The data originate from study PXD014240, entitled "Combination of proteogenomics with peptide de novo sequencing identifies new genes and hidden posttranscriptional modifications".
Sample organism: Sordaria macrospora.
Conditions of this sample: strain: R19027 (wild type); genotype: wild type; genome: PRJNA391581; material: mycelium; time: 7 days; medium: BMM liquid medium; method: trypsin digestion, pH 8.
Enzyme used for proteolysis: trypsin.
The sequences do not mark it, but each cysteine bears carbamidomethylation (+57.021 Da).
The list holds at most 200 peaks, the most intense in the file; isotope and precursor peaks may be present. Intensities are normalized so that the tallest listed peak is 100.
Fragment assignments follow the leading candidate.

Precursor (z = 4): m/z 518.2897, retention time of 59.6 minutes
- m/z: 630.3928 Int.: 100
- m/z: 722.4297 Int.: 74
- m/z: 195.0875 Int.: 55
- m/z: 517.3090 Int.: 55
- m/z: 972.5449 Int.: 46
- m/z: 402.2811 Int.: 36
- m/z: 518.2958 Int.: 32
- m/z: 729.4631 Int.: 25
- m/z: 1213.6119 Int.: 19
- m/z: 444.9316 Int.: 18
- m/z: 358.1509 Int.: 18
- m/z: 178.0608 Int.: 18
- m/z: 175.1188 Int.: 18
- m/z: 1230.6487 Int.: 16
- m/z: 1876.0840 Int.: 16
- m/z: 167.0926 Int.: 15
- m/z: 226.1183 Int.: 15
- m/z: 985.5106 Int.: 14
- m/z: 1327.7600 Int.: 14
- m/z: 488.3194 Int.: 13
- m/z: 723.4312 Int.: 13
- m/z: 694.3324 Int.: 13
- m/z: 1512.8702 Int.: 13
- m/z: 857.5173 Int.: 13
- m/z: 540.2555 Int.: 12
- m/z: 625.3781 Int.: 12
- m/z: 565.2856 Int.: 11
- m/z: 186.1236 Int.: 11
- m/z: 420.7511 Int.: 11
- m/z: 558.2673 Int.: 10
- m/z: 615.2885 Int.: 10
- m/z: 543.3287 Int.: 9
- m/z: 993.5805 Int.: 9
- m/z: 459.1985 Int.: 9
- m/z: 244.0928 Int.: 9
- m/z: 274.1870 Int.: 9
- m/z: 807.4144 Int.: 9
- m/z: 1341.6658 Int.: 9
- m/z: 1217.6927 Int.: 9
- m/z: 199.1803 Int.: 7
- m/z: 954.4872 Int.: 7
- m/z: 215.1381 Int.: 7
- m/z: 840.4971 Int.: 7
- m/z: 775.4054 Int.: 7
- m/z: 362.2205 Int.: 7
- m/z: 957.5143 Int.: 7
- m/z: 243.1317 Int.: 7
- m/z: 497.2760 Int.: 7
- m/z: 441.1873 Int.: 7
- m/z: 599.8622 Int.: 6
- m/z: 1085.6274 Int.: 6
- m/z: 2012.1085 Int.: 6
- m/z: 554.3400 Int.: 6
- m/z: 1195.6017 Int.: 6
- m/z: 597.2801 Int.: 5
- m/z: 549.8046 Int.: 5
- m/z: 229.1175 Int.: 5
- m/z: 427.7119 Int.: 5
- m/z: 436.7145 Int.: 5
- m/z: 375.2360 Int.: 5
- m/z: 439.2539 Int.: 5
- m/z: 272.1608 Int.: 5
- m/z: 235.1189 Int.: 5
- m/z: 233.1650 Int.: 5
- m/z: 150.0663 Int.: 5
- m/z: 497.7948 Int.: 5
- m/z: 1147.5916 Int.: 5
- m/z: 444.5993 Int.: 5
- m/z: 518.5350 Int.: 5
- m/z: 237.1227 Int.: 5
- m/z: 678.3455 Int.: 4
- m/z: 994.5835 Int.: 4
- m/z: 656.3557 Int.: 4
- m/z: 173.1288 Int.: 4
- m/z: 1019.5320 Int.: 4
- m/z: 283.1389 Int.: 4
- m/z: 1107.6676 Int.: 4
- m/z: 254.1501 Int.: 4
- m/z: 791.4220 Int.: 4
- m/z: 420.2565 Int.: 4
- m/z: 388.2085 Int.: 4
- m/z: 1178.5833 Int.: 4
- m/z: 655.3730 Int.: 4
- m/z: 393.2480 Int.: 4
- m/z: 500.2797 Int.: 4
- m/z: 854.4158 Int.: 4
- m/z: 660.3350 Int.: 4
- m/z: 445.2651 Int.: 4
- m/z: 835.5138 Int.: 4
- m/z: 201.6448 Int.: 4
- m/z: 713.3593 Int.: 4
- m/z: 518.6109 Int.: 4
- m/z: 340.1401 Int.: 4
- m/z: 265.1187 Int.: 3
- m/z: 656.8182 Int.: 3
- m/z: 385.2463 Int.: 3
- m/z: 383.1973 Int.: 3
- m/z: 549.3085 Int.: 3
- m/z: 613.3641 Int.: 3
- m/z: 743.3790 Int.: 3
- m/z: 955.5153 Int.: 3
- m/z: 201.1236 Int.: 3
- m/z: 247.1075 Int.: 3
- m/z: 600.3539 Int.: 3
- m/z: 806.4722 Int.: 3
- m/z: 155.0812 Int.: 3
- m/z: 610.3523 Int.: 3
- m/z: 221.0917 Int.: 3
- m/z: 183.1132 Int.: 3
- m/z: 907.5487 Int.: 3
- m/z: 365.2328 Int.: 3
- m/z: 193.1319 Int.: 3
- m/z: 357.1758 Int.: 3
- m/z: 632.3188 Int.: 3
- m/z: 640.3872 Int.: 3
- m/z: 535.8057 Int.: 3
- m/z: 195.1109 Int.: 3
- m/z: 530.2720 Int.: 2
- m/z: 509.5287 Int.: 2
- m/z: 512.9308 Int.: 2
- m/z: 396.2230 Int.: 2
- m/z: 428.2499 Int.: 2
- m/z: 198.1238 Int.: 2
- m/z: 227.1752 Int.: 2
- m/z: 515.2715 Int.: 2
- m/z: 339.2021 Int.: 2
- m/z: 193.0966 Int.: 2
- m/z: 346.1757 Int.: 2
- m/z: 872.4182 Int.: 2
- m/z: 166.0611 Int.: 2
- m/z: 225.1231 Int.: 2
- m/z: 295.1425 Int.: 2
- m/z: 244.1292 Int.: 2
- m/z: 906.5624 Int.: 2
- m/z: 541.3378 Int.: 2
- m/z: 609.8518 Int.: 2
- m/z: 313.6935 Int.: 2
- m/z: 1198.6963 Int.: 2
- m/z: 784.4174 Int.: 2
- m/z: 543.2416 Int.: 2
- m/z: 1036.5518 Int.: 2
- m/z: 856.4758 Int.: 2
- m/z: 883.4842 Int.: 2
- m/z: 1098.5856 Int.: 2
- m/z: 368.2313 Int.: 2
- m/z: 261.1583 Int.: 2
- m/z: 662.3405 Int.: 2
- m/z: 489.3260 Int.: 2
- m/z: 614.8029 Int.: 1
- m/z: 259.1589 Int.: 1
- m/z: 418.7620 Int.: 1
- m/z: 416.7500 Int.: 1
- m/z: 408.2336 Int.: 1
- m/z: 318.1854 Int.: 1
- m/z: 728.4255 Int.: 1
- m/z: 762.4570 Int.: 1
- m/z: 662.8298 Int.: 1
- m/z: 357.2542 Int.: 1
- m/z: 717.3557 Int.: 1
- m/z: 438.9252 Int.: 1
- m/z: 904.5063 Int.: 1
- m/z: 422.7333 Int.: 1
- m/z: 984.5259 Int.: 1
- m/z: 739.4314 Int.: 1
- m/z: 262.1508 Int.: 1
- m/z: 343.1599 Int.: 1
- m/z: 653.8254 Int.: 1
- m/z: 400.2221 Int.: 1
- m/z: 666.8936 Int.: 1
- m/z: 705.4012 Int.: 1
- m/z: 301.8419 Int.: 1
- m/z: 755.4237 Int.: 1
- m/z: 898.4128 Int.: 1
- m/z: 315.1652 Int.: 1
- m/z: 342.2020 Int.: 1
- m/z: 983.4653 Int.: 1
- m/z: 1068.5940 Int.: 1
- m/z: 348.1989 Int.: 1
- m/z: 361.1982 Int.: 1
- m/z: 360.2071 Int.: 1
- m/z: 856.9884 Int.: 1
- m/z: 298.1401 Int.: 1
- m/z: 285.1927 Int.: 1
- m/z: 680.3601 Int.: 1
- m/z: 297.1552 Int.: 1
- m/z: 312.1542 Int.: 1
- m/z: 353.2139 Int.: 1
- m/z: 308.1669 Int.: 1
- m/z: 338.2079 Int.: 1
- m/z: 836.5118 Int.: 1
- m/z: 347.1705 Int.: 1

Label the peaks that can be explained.
175.12 = y1 +R, 274.19 = y2 +V, 402.28 = y3 +K, 201.64 = y3^2, 259.16 = y4^2 +D, 630.39 = y5 +L, 729.46 = y6 +V, 365.23 = y6^2, 857.52 = y7 +Q, 972.54 = y8 +D, 1085.63 = y9 +I, 599.86 = y10^2 +L, 1327.76 = y11 +E, 728.43 = y12^2 +K, 1512.87 = y13 +G, 806.47 = y14^2 +V, 856.99 = y15^2 +T, 195.09 = b2 +GH, 358.15 = b3 +Y, 459.20 = b4 +T, 558.27 = b5 +V, 615.29 = b6 +G, 743.38 = b7 +K, 872.42 = b8 +E, 436.71 = b8^2, 985.51 = b9 +L, 1098.59 = b10 +I, 549.80 = b10^2, 1213.61 = b11 +D, 1341.67 = b12 +Q, 193.13 = y3-NH3^2, 500.28 = y4-NH3, 613.36 = y5-NH3, 840.50 = y7-NH3, 420.26 = y7-H2O^2, 420.75 = y7-NH3^2, 955.52 = y8-NH3, 1068.59 = y9-NH3, 655.37 = y11-H2O^2, 340.14 = b3-H2O, 441.19 = b4-H2O, 540.26 = b5-H2O, 597.28 = b6-H2O, 854.42 = b8-H2O, 427.71 = b8-H2O^2, 1195.60 = b11-H2O, 662.34 = b12-H2O^2, 662.83 = b12-NH3^2, 167.09 = a2, 530.27 = a5, 957.51 = a9, 173.13 = int TV-CO, 183.11 = int TV-H2O, 186.12 = int GK, 199.18 = int LI-CO, 201.12 = int TV, 215.14 = int EL-CO, 225.12 = int EL-H2O, 227.18 = int LI, 229.12 = int ID, 237.12 = int YT-CO, 243.13 = int EL, 244.09 = int DQ, 244.13 = int DK, 247.11 = int YT-H2O, 265.12 = int YT, 285.19 = int VGK, 297.16 = int GKE-H2O, 315.17 = int GKE, 342.20 = int LID, 343.16 = int DQV, 357.18 = int IDQ, 428.25 = int GKEL

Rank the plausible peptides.
GHYTVGKELIDQVLDKVR [secure, 99%]
Another precursor seems to contribute: YGPQLSAIPHLLSR/3 at m/z 517.96, with 221.09 = b2, 262.15 = y2, 375.24 = y3, 488.32 = y4, 625.38 = y5, 717.36 = b7, 722.43 = y6, 835.51 = y7, 993.58 = y9